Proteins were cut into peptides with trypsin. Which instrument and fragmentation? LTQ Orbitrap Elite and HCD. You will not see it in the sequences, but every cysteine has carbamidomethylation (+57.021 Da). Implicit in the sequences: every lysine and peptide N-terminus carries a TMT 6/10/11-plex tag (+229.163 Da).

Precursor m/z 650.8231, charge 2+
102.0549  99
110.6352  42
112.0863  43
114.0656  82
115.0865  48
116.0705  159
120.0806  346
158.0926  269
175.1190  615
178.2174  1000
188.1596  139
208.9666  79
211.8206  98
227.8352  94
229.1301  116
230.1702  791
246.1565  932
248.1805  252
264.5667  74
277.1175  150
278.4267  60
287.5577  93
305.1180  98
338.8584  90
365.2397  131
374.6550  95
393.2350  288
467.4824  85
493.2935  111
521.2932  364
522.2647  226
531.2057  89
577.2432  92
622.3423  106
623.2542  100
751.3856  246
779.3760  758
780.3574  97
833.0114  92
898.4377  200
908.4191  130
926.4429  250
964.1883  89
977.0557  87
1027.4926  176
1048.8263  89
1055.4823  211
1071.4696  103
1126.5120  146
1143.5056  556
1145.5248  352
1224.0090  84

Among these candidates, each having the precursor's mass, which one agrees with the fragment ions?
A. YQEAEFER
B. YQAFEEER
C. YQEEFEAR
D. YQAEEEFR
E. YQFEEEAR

C (YQEEFEAR).

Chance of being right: 99%
Peak labels: 102.0549: E immonium; 112.0863: R-NH3 immonium; 120.0806: F immonium; 158.0926: y1-NH3; 175.1190: y1; 229.1301: y2-NH3; 230.1702: tag ion; 246.1565: y2; 277.1175: int EF; 365.2397: a1; 393.2350: b1; 493.2935: a2; 521.2932: b2; 522.2647: y4; 622.3423: a3; 751.3856: a4; 779.3760: b4; 780.3574: y6; 908.4191: y7; 926.4429: b5; 1027.4926: a6; 1055.4823: b6; 1126.5120: b7